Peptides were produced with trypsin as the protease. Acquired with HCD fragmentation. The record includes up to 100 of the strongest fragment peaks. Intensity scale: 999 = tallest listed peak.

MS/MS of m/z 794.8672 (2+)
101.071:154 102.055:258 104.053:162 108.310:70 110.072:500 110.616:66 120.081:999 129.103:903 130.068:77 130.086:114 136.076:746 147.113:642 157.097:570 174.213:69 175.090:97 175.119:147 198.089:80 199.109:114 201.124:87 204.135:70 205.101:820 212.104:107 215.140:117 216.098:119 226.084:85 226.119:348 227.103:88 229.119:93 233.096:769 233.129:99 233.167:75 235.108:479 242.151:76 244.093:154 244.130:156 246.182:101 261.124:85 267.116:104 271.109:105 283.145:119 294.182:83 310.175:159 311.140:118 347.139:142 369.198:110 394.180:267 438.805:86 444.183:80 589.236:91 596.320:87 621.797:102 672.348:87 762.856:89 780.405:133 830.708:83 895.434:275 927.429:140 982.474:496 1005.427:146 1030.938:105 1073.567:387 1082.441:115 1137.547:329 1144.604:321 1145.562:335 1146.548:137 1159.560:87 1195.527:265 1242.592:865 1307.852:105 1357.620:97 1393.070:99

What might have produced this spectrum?
TMNPYSN(+0.98)DILEYK (prob. 0.99)

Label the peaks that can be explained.
129.103,y1-H2O
1242.592,y10
205.101,a2
233.096,b2
136.076,imm. Y
147.113,y1
982.474,y8
895.434,y7
102.055,imm. E
104.053,imm. M
310.175,y2
347.139,b3
780.405,y6
130.086,y1-NH3
621.797,y10 2+
589.236,b5-H2O
444.183,b4

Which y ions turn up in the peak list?
y1, y2, y6, y7, y8 and y10.

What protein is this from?
Centrosomal protein of 41 kDa (CEP41, Q9BYV8), residues 203 to 215.